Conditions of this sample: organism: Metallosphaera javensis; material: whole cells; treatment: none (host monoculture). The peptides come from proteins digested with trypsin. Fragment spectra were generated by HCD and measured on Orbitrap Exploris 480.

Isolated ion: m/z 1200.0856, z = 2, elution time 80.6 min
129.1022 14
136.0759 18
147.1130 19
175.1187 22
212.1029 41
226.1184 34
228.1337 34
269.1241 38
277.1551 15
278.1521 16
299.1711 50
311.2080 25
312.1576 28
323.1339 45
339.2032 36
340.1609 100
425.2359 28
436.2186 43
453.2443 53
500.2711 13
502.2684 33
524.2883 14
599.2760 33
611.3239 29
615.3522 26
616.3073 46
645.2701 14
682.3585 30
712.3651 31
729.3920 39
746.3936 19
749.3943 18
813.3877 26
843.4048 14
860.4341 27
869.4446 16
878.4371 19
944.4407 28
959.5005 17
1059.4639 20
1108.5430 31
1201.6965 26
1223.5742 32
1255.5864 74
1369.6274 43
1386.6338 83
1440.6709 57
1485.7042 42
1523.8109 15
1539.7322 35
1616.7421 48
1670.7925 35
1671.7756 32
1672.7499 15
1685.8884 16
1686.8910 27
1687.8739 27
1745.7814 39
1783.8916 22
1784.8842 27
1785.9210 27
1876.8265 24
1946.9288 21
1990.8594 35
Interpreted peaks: 340.1609 -> b4, 1255.5864 -> y11, 1440.6709 -> y13, 453.2443 -> b5, 616.3073 -> b6, 323.1339 -> b4-NH3, 1369.6274 -> y12, 436.2186 -> b5-NH3, 212.1029 -> b2, 729.3920 -> b7, 269.1241 -> b3, 339.2032 -> internal PGAI, 1539.7322 -> y14, 1670.7925 -> y15, 226.1184 -> internal PGA, 502.2684 -> internal PGAIY, 599.2760 -> b6-NH3, 712.3651 -> b7-NH3, 682.3585 -> y6, 611.3239 -> y5, 312.1576 -> internal PVD, 944.4407 -> y8, 860.4341 -> b8, 615.3522 -> internal PGAIYL, 1946.9288 -> y17, 1059.4639 -> y9, 147.1130 -> y1, 136.0759 -> immonium Y, 959.5005 -> b9, 278.1521 -> y2, 277.1551 -> internal IY, 524.2883 -> y4, 645.2701 -> internal PVDMMA, 129.1022 -> y1-H2O, 843.4048 -> b8-NH3
Top hit: NPGAIYLMVANPVDMMASVFMK
ID confidence: confident, 99%
Formula: C107H171N25O29S4
Precursor error: +0.4 ppm
Intensity explained: 58%
Bonds covered: 17 of 21
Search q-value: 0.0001
Observed mass: 2398.157 Da